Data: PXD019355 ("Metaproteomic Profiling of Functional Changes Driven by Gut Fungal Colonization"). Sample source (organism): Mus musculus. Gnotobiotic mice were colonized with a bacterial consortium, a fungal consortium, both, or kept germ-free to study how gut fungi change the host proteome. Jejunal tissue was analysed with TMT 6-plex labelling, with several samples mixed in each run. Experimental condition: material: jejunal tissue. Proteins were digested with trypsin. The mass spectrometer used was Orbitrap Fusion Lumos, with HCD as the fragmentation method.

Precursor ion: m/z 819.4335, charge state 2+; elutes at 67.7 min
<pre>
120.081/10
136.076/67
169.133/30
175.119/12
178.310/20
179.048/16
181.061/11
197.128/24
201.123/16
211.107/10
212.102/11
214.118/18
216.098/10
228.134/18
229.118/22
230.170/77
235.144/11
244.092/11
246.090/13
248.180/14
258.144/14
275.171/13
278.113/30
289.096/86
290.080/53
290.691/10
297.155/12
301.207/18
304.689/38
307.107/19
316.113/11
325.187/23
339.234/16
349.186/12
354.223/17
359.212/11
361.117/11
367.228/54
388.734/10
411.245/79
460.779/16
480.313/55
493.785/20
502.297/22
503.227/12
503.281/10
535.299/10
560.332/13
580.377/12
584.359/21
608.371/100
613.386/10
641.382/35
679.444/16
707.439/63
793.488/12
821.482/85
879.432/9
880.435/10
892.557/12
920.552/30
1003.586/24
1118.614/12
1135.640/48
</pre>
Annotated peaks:
- y1 +C[Carbamidomethyl], 179.05
- y2 +Q, 307.11
- y4 +PV, 503.23
- b1 +[TMT6plex]-H, 367.23
- b2 +L, 480.31
- b3 +Q, 608.37
- b4 +V, 707.44
- b5 +N, 821.48
- b6 +V, 920.55
- b6++, 460.78
- b8 +TN, 1135.64
- y2-H2O, 289.10
- y2-NH3, 290.08
- b7-H2O, 1003.59
- b7-H2O++, 502.30
- b8-NH3, 1118.61
- a1, 339.23
- a3, 580.38
- a4, 679.44
- a5, 793.49
- a6, 892.56
- int PVQ, 325.19
- whole tag, 230.17
Possible identities:
1. [TMT6plex]-HLQVNVTNPVQC[Carbamidomethyl] (confidence 0.99)
PTMs: a TMT 6/10/11-plex tag on the N-terminus and carbamidomethylation on C12
Calculated mass: 1636.8558 Da
Cleavages seen: 9 of 11
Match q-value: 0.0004
Source protein: Unconventional myosin-Id (Myo1d, Q5SYD0)
Position in protein: 959-970
Observed mass: 1636.852 Da
Cleavage: one end was not made by the enzyme
Stretches of unproven order: T7-N8, P9-V10